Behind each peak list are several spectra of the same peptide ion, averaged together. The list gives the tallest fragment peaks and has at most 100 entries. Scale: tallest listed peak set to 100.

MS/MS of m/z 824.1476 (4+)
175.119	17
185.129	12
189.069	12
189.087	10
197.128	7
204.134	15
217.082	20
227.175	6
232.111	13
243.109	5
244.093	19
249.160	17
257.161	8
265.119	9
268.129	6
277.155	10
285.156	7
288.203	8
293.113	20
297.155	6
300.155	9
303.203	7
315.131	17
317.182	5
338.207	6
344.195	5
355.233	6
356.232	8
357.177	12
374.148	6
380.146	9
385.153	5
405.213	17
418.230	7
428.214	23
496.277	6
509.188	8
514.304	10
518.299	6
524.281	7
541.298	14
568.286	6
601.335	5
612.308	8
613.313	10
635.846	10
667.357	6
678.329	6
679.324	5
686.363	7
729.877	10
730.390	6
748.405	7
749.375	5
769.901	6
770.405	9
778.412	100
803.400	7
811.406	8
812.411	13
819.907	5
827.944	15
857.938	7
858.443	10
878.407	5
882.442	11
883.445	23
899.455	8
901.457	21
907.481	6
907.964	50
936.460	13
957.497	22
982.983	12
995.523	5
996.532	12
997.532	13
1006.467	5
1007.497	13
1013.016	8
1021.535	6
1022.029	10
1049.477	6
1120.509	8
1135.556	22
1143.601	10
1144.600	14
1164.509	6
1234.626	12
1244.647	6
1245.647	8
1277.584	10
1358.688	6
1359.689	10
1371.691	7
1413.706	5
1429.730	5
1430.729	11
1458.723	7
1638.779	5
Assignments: 175.119 is y(1) +R, 635.846 is y(10) 2+, 686.363 is y(11) 2+ +T, 729.877 is y(12) 2+ +S, 778.412 is y(13) 2+ +P, 827.944 is y(14) 2+ +V, 907.964 is y(15) 2+ +C[Carbamidomethyl], 957.497 is y(16) 2+ +V, 1021.535 is y(17) 2+ +Q, 277.155 is b(2) +YL, 405.213 is b(3) +Q, 518.299 is b(4) +L, 678.329 is b(5) +C[Carbamidomethyl], 749.375 is b(6) +A, 878.407 is b(7) +E, 1006.467 is b(8) +Q, 858.443 is y(6)-NH3, 769.901 is y(13)-NH3 2+, 899.455 is y(15)-NH3 2+, 1013.016 is y(17)-NH3 2+, 1135.556 is y(19)-H2O 2+, 249.160 is a(2), 297.155 is int PAQ, 355.233 is int LQL, 357.177 is int STPA, 679.324 is b(5) iso1, 730.390 is y(12) 2+ iso1, 770.405 is y(13)-NH3 2+ iso1, 1022.029 is y(17) 2+ iso1
Proposed peptides:
  YLQLC[Carbamidomethyl]AEQN[Deamidated]MQVC[Carbamidomethyl]VPSTPAQVYHMLRR (confidence 85%)
  YLQLC[Carbamidomethyl]AEQNMQ[Deamidated]VC[Carbamidomethyl]VPSTPAQVYHMLRR (confidence 10%)
Mods: carbamidomethylation on C5, deamidation on N9 and carbamidomethylation on C13; Calculated monoisotopic mass: 3292.5614 Da; Share of listed intensity explained: 38%; Cleavages seen: 16 of 26; Species: Escherichia coli

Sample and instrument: Source organism: Escherichia coli. Fragmentation method: HCD.